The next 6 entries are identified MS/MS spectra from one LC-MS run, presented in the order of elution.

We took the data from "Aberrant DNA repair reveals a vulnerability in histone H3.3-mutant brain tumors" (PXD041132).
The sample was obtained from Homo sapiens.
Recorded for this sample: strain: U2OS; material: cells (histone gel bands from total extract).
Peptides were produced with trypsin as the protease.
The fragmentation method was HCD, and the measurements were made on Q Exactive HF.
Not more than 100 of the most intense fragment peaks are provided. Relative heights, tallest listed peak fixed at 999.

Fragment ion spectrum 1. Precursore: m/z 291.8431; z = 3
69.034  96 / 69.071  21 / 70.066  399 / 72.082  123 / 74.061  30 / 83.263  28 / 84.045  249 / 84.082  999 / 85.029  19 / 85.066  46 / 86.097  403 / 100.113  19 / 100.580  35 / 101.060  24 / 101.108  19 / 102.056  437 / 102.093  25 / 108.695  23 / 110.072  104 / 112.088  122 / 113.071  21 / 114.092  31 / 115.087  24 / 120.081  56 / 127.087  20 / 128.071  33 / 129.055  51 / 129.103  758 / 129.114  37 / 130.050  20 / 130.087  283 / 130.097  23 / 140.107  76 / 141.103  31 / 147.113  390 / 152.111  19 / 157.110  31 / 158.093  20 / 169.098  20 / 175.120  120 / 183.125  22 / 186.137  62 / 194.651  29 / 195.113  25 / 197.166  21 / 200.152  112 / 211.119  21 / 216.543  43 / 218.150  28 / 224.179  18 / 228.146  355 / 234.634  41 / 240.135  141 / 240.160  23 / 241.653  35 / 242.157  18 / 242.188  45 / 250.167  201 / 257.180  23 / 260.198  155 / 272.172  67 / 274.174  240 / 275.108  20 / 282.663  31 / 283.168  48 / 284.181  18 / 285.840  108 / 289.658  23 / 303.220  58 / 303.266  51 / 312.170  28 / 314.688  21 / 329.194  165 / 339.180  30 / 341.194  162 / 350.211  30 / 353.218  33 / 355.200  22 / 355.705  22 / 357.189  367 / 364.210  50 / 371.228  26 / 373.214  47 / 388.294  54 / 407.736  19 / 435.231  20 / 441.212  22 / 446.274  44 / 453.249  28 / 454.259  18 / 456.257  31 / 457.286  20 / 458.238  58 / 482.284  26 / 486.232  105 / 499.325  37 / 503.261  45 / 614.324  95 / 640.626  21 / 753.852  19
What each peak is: 74.06 y1 2+, 84.05 Imm-E-H2O, 84.08 Imm-K-NH3, 86.10 Imm-L/I, 101.11 Imm-K, 102.06 Imm-E, 112.09 Imm-R-NH3, 129.10 y1-H2O, 129.11 a1, 130.09 y1-NH3, 147.11 y1, 186.14 y3-NH3 2+, 194.65 y3 2+, 200.15 a2, 211.12 b2-NH3, 228.15 b2, 242.19 y2-H2O, 250.17 y4-H2O 2+, 260.20 y2, 285.84 p-H2O 3+, 314.69 y5-H2O 2+, 329.19 a3, 339.18 b3-H2O, 353.22 int. EKI-H2O, 357.19 b3, 364.21 b6 2+, 371.23 int. EKI, 388.29 y3, 458.24 a4, 486.23 b4, 499.33 y4-H2O, 614.32 b5
Candidate sequences:
1) RAEEKIK 95%
Bond coverage: 5 of 6 | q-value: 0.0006 | Protein: Large ribosomal subunit protein uL15 (RPL27A, P46776) | Stretches of unproven order: R1-A2

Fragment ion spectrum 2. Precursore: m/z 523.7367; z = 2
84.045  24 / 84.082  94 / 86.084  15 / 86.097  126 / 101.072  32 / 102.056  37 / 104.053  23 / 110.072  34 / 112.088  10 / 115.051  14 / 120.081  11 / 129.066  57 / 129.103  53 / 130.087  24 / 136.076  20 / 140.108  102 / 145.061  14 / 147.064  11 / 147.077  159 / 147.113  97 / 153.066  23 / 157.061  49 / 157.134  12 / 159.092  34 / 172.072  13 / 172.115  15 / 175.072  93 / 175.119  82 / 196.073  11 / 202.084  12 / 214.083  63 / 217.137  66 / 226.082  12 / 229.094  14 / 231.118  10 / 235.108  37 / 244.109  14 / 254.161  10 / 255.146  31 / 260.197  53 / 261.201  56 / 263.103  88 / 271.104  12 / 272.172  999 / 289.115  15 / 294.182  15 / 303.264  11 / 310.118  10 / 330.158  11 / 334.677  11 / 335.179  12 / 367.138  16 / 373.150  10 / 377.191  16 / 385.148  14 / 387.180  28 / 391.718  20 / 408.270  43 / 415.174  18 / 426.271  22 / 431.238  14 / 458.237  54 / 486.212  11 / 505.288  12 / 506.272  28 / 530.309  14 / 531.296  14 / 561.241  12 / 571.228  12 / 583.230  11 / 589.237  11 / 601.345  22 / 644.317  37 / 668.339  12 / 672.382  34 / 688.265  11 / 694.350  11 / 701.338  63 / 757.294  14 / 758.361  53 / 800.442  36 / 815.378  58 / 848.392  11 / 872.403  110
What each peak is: 112.09 Imm-R-NH3, 115.05 int. GG, 145.06 int. SG, 147.08 a2, 157.06 b2-H2O, 159.09 Imm-W, 172.07 int. GGG, 175.07 b2, 175.12 y1, 202.08 int. SGG, 214.08 b3-H2O, 229.09 int. GGGG, 244.11 int. GW, 254.16 y2-H2O, 255.15 y2-NH3, 271.10 b4-H2O, 272.17 y2, 289.12 b4, 373.15 int. WAD, 385.15 b6-H2O, 458.24 y4, 561.24 a7, 571.23 b7-H2O, 589.24 b7, 644.32 y5, 701.34 y6, 757.29 b9-H2O, 758.36 y7, 815.38 y8, 872.40 y9
Candidate sequences:
1) SSGGGGWADPR 99%
Bond coverage: 8 of 10 | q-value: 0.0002 | Protein: Inhibitor of nuclear factor kappa-B kinase-interacting protein (IKBIP, Q70UQ0) | Stretches of unproven order: A8-D9

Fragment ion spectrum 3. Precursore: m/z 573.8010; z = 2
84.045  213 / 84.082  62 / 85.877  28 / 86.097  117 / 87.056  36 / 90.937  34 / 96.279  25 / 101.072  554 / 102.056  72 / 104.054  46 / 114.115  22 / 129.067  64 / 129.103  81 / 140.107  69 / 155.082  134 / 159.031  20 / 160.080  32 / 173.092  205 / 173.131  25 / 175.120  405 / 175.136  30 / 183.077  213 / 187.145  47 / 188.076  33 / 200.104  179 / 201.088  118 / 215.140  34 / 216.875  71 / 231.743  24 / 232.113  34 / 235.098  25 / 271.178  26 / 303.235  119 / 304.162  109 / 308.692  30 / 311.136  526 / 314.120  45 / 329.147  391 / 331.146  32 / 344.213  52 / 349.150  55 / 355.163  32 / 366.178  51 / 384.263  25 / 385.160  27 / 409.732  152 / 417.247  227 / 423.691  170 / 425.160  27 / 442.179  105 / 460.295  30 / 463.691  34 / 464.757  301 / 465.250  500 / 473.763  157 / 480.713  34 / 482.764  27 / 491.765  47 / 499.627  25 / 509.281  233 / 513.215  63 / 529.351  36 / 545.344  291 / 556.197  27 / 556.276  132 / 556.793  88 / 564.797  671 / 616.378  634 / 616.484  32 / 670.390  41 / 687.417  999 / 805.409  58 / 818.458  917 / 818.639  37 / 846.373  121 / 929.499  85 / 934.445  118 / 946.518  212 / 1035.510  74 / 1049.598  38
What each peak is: 84.05 Imm-E-H2O, 84.08 Imm-K-NH3, 86.10 Imm-L/I, 101.07 Imm-Q, 102.06 a1, 104.05 Imm-M, 173.09 a2, 175.12 y1, 183.08 b2-H2O, 200.10 int. AQ, 201.09 b2, 271.18 int. AAK, 304.16 y2, 308.69 y5 2+, 311.14 b3-H2O, 329.15 b3, 331.15 int. AQM, 344.21 y6 2+, 384.26 int. AAKL, 409.73 y7 2+, 417.25 y3, 442.18 b4-H2O, 464.76 y8-H2O 2+, 465.25 y8-NH3 2+, 473.76 y8 2+, 509.28 y9 2+, 513.22 b5-H2O, 545.34 y4, 564.80 p-H2O 2+, 616.38 y5, 670.39 y6-NH3, 687.42 y6, 818.46 y7, 929.50 y8-NH3, 946.52 y8
Candidate sequences:
1) EAQMAAKLER 99%
Bond coverage: 9 of 9 | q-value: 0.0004 | Protein: Stathmin (STMN1, P16949) | Stretches of unproven order: none

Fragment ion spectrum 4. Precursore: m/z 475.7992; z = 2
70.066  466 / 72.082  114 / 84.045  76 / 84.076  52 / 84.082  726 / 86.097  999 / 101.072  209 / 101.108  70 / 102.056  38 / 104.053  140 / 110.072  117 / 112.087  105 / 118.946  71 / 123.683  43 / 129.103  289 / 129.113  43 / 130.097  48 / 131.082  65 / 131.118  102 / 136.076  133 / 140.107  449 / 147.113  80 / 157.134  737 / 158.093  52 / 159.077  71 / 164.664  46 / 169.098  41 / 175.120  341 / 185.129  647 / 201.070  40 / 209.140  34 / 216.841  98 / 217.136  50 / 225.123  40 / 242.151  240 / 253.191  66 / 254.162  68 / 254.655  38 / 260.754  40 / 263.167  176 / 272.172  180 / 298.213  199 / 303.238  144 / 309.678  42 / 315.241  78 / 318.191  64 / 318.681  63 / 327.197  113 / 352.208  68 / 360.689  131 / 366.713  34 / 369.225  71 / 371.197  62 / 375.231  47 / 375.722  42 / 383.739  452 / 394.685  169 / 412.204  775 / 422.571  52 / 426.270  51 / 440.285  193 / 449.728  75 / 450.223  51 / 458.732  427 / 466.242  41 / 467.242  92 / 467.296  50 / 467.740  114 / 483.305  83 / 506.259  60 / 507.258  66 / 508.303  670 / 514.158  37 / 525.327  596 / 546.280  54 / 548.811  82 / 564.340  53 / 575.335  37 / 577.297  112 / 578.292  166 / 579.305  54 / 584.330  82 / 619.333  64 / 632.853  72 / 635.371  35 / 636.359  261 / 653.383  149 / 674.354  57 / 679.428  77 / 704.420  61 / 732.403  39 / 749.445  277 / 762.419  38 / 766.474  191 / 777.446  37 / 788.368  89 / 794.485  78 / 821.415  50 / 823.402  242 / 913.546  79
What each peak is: 70.07 Imm-P, 84.05 Imm-Q-NH3, 86.10 Imm-L/I, 101.07 Imm-Q, 112.09 Imm-R-NH3, 129.11 Imm-R, 157.13 a2, 158.09 y1-NH3, 175.12 y1, 185.13 b2, 242.15 int. LQ, 254.16 y2-H2O, 254.66 y4-NH3 2+, 263.17 y4 2+, 272.17 y2, 298.21 b3, 318.68 y5-NH3 2+, 327.20 y5 2+, 375.23 y6-NH3 2+, 383.74 y6 2+, 426.27 b4, 440.29 y7 2+, 508.30 y4-NH3, 525.33 y4, 636.36 y5-NH3, 653.38 y5, 679.43 b6, 749.45 y6-NH3, 766.47 y6
Candidate sequences:
1) ALLQPRPR 99%
Bond coverage: 6 of 7 | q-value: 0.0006 | Protein: NF-kappa-B inhibitor beta (NFKBIB, Q15653) | Stretches of unproven order: P5-R6

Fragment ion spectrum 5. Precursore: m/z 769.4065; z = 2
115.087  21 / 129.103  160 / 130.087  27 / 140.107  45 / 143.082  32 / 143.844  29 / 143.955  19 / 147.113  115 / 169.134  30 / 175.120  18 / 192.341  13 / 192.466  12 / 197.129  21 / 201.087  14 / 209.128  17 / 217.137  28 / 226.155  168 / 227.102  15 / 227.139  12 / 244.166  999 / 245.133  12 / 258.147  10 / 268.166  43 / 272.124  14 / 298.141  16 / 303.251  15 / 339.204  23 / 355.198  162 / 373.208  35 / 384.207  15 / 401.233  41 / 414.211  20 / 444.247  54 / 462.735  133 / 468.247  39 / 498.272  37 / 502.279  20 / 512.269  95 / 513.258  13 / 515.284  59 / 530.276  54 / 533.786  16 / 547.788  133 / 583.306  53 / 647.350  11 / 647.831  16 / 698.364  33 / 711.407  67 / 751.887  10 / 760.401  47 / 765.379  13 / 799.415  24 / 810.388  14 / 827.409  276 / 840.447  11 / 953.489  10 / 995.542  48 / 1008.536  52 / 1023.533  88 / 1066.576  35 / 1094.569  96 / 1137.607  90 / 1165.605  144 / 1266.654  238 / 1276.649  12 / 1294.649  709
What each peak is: 115.09 int. AA-CO, 129.10 y1-H2O, 130.09 y1-NH3, 143.08 int. AA, 147.11 y1, 169.13 int. PV-CO, 197.13 int. PV, 201.09 int. AE, 217.14 a2, 226.16 y2-H2O, 227.10 int. EP, 227.14 y2-NH3, 244.17 y2, 245.13 b2, 268.17 int. PVA, 272.12 int. AAE, 298.14 int. EPA, 339.20 int. PVAA, 355.20 y3-H2O, 373.21 y3, 384.21 b3-NH3, 401.23 b3, 414.21 b7 2+, 444.25 y4, 462.74 b8 2+, 468.25 int. PVAAE, 502.28 a4, 512.27 b9 2+, 515.28 y5, 530.28 b4, 547.79 b10 2+, 583.31 b11 2+, 647.35 y12 2+, 647.83 b12 2+, 698.36 b6, 711.41 y7, 760.40 p-H2O 2+, 799.42 a7, 810.39 b7-NH3, 827.41 b7, 840.45 y8, 995.54 a9, 1008.54 y10, 1023.53 b9, 1066.58 a10, 1094.57 b10, 1137.61 a11, 1165.61 b11, 1266.65 a12, 1276.65 b12-H2O, 1294.65 b12
Candidate sequences:
1) MLREPAEPVAAEPK 99%
Bond coverage: 11 of 13 | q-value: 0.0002 | Protein: PDZ and LIM domain protein 4 (PDLIM4, P50479) | Stretches of unproven order: M1-L2, P5-A6

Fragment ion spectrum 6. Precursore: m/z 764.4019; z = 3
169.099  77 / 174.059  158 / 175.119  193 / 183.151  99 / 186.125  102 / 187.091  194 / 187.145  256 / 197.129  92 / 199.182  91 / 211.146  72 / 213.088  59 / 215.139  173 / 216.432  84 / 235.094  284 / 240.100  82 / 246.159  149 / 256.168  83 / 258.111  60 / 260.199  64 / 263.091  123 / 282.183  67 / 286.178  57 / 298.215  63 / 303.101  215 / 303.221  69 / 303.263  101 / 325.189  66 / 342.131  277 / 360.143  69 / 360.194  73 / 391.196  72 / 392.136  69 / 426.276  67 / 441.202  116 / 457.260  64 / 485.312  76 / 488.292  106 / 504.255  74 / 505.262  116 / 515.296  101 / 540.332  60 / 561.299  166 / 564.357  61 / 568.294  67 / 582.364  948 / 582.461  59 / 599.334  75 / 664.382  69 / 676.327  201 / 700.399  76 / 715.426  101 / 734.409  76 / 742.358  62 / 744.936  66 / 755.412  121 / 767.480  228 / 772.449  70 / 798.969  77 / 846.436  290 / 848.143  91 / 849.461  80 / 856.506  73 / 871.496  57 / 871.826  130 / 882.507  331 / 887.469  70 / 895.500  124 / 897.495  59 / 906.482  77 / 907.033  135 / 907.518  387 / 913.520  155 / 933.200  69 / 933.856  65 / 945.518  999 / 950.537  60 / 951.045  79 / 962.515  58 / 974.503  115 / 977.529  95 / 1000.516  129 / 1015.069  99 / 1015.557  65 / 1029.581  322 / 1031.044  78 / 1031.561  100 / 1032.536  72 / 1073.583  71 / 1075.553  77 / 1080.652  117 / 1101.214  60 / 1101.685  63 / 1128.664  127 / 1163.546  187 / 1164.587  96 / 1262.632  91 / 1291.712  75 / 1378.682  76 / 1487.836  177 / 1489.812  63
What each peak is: 235.09 a2, 260.20 y2, 263.09 b2, 360.19 int. PVY, 392.14 b3, 485.31 y4, 488.29 int. KPVY, 515.30 y9 2+, 582.36 y5, 767.48 y7, 846.44 b15-H2O 2+, 856.51 y15-NH3 2+, 882.51 y8, 950.54 y17 2+, 951.05 y17 2+ iso1, 1000.52 b9, 1015.07 y18 2+, 1029.58 y9, 1128.66 y10, 1163.55 b10, 1262.63 b11, 1291.71 y11, 1487.84 y13
Candidate sequences:
1) MMENGIKPVYVFDGKPPQLK 99%
Bond coverage: 11 of 19 | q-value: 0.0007 | Protein: Flap endonuclease 1 (FEN1, P39748) | Stretches of unproven order: N4-K7, P8-V9, G14-K15, P17-Q18, L19-K20